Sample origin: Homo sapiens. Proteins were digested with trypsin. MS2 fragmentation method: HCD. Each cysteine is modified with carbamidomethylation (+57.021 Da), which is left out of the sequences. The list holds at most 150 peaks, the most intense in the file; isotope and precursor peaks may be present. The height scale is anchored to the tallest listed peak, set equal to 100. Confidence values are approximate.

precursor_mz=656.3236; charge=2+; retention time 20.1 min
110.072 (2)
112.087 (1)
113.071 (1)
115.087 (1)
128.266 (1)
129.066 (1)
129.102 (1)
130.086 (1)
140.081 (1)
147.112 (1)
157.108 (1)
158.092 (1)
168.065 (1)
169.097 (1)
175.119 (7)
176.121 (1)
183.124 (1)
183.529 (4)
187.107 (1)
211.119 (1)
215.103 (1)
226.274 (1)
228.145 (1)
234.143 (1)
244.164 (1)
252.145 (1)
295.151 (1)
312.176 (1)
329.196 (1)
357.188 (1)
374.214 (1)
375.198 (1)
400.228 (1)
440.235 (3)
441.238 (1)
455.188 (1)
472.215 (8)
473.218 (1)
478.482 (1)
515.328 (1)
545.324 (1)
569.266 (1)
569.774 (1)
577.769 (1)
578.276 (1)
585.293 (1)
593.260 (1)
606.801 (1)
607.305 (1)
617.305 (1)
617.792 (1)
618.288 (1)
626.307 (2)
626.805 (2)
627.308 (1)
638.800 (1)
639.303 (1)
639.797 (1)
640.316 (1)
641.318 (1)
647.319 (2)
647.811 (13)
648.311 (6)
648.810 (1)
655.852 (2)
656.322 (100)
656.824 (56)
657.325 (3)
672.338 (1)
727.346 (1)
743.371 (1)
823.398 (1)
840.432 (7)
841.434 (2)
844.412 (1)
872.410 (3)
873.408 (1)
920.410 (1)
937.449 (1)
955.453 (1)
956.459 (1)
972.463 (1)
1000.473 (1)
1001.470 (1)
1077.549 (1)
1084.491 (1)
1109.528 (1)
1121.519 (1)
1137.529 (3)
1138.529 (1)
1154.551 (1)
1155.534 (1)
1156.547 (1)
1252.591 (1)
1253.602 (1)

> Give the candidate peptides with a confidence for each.
RAEDLSAEQHR, probability 0.99

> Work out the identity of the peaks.
y1 175.12; y2 312.18; y3 440.24; y5 640.32; y6 727.35; y7 840.43; y8 955.45; y9 1084.49; y10 1155.53; y10^2+ 578.28; b2 228.15; b3 357.19; b4 472.22; b5 585.29; b6 672.34; b7 743.37; b8 872.41; b9 1000.47; b10 1137.53; b10^2+ 569.27; y1-H2O 157.11; y1-NH3 158.09; y2-NH3 295.15; y7-NH3 823.40; y8-H2O 937.45; b2-NH3 211.12; b4-NH3 455.19; a3 329.20; a8 844.41; a10 1109.53; parent-H2O^2+ 647.32; parent-NH3^2+ 647.81; parent^2+ 656.32; imm(H) 110.07; imm(R-NH3) 112.09; y1 iso1 176.12; y3 iso1 441.24; b4 iso1 473.22; y5 iso1 641.32; parent-NH3^2+ iso1 648.31; parent-NH3^2+ iso2 648.81; parent^2+ iso1 656.82; parent^2+ iso2 657.33; y7 iso1 841.43; b8 iso1 873.41; y8 iso1 956.46; b9 iso1 1001.47; b10 iso1 1138.53; y10 iso1 1156.55

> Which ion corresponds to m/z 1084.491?
m/z 1084.491, ion y9, the last 9 residues (EDLSAEQHR), charge 1+.

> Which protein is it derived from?
Membrane-bound glycerophospholipid O-acyltransferase 1 (MBOAT1, Q6ZNC8), residues 163 to 173.

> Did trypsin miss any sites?
The peptide has 1, after R1.